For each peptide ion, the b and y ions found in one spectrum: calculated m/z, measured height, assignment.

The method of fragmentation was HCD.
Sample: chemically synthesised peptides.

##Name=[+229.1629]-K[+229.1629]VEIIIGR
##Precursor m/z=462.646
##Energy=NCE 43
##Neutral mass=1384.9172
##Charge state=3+
#	mz	rel. int.	assignment
1	175.119	430	y1
2	232.140	110	y2
3	294.218	120	b1(2+)
4	343.752	90	b2(2+)
5	345.224	120	y3
6	408.273	999	b3(2+)
7	458.309	100	y4
8	464.815	350	b4(2+)
9	521.357	100	b5(2+)
10	571.393	130	y5
11	587.428	30	b1
12	700.435	60	y6
13	799.504	70	y7
14	815.539	50	b3
15	928.623	10	b4

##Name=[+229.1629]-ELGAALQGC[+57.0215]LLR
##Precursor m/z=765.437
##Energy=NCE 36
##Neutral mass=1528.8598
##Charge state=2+
#	mz	rel. int.	assignment
1	175.119	659	y1
2	288.203	70	y2
3	359.213	999	b1
4	401.287	30	y3
5	472.297	340	b2
6	529.318	320	b3
7	600.355	430	b4
8	618.339	150	y5
9	671.393	769	b5
10	746.398	140	y6
11	784.477	490	b6
12	859.482	200	y7
13	912.535	260	b7
14	930.519	280	y8
15	969.557	250	b8
16	1001.556	170	y9
17	1058.578	729	y10
18	1129.587	270	b9
19	1171.662	769	y11
20	1242.671	150	b10
21	1355.755	160	b11

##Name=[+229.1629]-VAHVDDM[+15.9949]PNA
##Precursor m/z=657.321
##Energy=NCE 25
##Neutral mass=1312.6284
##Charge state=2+
#	mz	rel. int.	assignment
1	204.098	40	y2
2	301.151	999	y3
3	329.239	30	b1
4	376.219	10	b5(2+)
5	400.276	40	b2
6	433.732	160	b6(2+)
7	448.186	90	y4
8	507.250	759	b7(2+)
9	537.335	120	b3
10	555.776	100	b8(2+)
11	563.213	20	y5
12	612.798	699	b9(2+)
13	636.403	140	b4
14	678.240	20	y6
15	751.430	100	b5
16	777.308	20	y7
17	866.457	200	b6
18	914.367	10	y8
19	985.404	10	y9
20	1013.492	579	b7

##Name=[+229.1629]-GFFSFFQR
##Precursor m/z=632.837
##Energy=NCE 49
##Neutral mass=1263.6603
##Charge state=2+
#	mz	rel. int.	assignment
1	175.119	999	y1
2	287.192	539	b1
3	303.178	110	y2
4	434.260	829	b2
5	450.246	80	y3
6	581.328	629	b3
7	597.314	40	y4
8	668.361	639	b4
9	684.346	50	y5
10	815.429	60	b5
11	831.415	20	y6

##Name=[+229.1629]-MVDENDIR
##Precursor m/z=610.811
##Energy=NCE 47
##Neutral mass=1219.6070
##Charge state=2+
#	mz	rel. int.	assignment
1	175.119	539	y1
2	288.203	999	y2
3	361.211	250	b1
4	403.230	10	y3
5	460.279	80	b2
6	517.273	20	y4
7	575.306	200	b3
8	646.315	50	y5
9	704.349	70	b4
10	818.392	20	b5
11	933.419	50	b6